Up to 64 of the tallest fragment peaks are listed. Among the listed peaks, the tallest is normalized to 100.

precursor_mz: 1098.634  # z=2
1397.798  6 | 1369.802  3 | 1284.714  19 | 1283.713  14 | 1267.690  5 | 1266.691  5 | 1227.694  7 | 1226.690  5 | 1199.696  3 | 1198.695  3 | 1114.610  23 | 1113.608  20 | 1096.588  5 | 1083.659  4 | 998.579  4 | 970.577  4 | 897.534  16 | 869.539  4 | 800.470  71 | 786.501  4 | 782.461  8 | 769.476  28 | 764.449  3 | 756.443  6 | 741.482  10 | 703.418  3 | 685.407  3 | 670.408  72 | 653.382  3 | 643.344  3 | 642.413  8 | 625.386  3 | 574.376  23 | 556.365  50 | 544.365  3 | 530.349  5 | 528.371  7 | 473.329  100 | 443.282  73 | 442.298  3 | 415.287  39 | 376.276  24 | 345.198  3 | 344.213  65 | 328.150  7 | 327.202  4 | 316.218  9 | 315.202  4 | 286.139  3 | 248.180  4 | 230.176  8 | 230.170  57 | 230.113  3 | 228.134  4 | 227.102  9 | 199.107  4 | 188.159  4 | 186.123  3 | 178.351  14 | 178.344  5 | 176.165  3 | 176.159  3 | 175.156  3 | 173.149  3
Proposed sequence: (tmt)-NVINVQTDLGIPETPK(tmt) (very high, 99%)
Molecular formula: C92[13C]8H168N22[15N]2O30 | Matched intensity: 90% | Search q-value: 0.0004 | Residues the ladder does not order: none
Marked peaks:
199.107,internal TP
227.102,internal PE
228.134,internal IN
230.113,internal QT
230.170,tag ion
286.139,internal DLG
316.218,a1
327.202,internal VIN
328.150,internal PET
344.213,b1
376.276,y1
415.287,a2
443.282,b2
473.329,y2
528.371,a3
556.365,b3
574.376,y3
642.413,a4
653.382,b4-NH3
670.408,b4
685.407,y4-H2O
703.418,y4
741.482,a5
769.476,b5
782.461,y5-H2O
800.470,y5
869.539,a6
897.534,b6
970.577,y7
998.579,b7
1083.659,y8
1096.588,b8-NH3
1113.608,b8
1114.610,b8 isotope
1198.695,y9
1199.696,y9 isotope
1226.690,b9
1227.694,b9 isotope
1266.691,b10-NH3
1267.690,b10-NH3 isotope
1283.713,b10
1284.714,b10 isotope

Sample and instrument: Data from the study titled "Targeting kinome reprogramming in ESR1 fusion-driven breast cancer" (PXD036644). The study covers Homo sapiens and Mus musculus. Recorded for this sample: material: patient-derived xenograft tumor; clinical group: ER-positive breast cancer; fraction: 05. Proteolysis was carried out with trypsin. Fragmentation by HCD; spectra measured on LTQ Orbitrap.